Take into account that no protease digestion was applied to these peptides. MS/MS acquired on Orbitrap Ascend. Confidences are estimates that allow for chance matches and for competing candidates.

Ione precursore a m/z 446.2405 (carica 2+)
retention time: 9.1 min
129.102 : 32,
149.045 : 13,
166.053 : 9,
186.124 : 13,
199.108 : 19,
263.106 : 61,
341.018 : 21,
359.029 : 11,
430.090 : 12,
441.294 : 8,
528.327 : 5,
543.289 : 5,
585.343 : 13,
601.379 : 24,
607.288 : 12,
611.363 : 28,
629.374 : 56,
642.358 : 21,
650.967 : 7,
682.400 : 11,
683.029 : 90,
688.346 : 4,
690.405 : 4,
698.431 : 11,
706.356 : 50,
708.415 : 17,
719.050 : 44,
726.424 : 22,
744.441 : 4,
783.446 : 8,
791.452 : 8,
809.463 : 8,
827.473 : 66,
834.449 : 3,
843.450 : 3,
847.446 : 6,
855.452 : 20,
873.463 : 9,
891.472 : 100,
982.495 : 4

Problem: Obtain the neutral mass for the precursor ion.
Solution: Computed: 890.466 Da. Method: (m/z − 1.00728) × 2.

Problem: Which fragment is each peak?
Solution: y1+ +M(+15.99) (166.053), y2+ +P (263.106), y5+ +RST (607.288), y6+ +V (706.356), y7+ +K (834.449), b2+ +GK (186.124), b4+ +VR (441.294), b5+ +S (528.327), b6+ +T (629.374), b7+ +P (726.424), y2-CH4SO+ (199.108), y5-CH4SO+ (543.289), y6-CH4SO+ (642.358), y6-H2O+ (688.346), b6-H2O+ (611.363), b7-H2O+ (708.415), a6+ (601.379), a7+ (698.431), parent+ (891.472)

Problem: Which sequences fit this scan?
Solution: GKVRSTPM(+15.99), 99%

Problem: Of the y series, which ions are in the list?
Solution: y1, y2, y5, y6 and y7.